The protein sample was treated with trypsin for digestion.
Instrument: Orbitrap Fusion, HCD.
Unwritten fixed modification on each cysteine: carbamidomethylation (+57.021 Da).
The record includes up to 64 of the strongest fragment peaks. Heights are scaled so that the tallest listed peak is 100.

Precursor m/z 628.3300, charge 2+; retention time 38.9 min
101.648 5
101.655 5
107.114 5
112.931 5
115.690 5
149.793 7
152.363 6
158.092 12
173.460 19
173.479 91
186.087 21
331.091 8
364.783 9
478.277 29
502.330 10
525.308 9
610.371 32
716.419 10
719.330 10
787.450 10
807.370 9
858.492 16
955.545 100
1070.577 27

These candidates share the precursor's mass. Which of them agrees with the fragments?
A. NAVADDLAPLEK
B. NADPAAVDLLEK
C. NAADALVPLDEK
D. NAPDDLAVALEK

B, i.e. NADPAAVDLLEK. Count of matched b and y ions: 2 for A, 7 for B, 2 for C and 3 for D.

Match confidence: firm
Peak labels: y9 at 955.545, y9++ at 478.277, y10 at 1070.577, b2 at 186.087, y8 at 858.492, a2 at 158.092, y7 at 787.450, y6 at 716.419